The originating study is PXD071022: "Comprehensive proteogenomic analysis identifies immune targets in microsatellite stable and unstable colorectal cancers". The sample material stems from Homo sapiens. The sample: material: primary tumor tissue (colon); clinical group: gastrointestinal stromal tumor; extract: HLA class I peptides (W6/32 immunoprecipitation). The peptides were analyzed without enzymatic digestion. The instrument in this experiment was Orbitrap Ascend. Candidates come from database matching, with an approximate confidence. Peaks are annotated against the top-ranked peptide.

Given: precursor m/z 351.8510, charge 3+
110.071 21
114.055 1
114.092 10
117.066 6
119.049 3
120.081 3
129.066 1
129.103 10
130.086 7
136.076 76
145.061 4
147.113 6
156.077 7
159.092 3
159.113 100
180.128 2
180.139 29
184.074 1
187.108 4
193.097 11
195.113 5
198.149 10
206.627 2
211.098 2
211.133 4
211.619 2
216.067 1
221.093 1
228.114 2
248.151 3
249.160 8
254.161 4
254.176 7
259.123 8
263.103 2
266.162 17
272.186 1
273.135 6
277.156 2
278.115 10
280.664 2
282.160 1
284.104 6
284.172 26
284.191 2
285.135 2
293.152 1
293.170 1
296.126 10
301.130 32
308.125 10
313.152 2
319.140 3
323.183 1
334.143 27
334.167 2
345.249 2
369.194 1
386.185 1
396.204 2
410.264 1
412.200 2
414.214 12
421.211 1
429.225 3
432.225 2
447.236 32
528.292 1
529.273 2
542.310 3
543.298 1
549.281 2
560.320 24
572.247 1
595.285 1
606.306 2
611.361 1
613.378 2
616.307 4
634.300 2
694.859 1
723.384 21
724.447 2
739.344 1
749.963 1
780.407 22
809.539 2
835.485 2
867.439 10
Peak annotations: 147.113: y1 | 284.172: y2 | 447.236: y3 | 560.320: y4 | 280.664: y4^2 | 723.384: y5 | 780.407: y6 | 867.439: y7 | 187.108: b2 | 129.103: y1-H2O | 130.086: y1-NH3 | 266.162: y2-H2O | 429.225: y3-H2O | 542.310: y4-H2O | 543.298: y4-NH3 | 313.152: b4-H2O | 159.113: a2 | 117.066: int SG-CO | 145.061: int SG | 193.097: int GY-CO | 221.093: int GY | 249.160: int YI-CO | 273.135: int YH-CO | 277.156: int YI | 301.130: int YH | 308.125: int SGY | 414.214: int IYH | 421.211: int SGYI | 110.071: imm. H | 136.076: imm. Y
Candidate: SVSGYIYHK, probability 0.99
Modified residues: none
Elemental formula: C49H72N12O14
Share of listed intensity explained: 69%
Cleavages seen: 7 of 8
Protein match: Regulator of nonsense transcripts 1 (UPF1, Q92900)
Protein positions: 447-455
Neutral mass: 1052.531 Da
Stretches of unproven order: S1-V2